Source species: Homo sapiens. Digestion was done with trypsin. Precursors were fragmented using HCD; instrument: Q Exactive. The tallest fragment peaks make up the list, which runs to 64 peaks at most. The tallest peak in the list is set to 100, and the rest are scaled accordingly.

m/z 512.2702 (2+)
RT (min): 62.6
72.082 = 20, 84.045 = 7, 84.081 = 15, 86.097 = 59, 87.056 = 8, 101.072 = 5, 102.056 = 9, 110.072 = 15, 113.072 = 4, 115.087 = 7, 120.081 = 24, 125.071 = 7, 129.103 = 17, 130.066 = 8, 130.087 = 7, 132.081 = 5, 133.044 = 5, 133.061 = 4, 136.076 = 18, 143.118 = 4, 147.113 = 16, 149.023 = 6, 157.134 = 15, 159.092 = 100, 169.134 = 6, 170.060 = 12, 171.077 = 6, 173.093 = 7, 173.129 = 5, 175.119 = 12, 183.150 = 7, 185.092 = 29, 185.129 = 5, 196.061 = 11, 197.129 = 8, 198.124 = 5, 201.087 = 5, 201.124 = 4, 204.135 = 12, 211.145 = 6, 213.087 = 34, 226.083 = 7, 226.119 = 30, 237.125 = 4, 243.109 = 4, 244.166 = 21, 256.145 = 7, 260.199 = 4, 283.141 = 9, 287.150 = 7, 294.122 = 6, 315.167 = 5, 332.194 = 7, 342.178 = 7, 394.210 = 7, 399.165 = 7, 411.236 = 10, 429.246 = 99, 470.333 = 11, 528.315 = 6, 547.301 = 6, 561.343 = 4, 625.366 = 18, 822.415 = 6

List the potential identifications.
DPWPVPQGK
Confidence in the match: 99%

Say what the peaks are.
72.082 [imm V]; 84.045 [imm Q-NH3]; 84.081 [imm K-NH3]; 101.072 [imm Q]; 129.103 [y1-H2O]; 130.087 [y1-NH3]; 147.113 [y1]; 159.092 [imm W]; 169.134 [int PV-CO]; 185.092 [a2]; 197.129 [int PV]; 198.124 [int PQ-CO]; 204.135 [y2]; 213.087 [b2]; 226.119 [int PQ]; 256.145 [y5-NH3²⁺]; 283.141 [int PQG]; 315.167 [y3-NH3]; 332.194 [y3]; 399.165 [b3]; 411.236 [y4-H2O]; 429.246 [y4]; 528.315 [y5]; 625.366 [y6]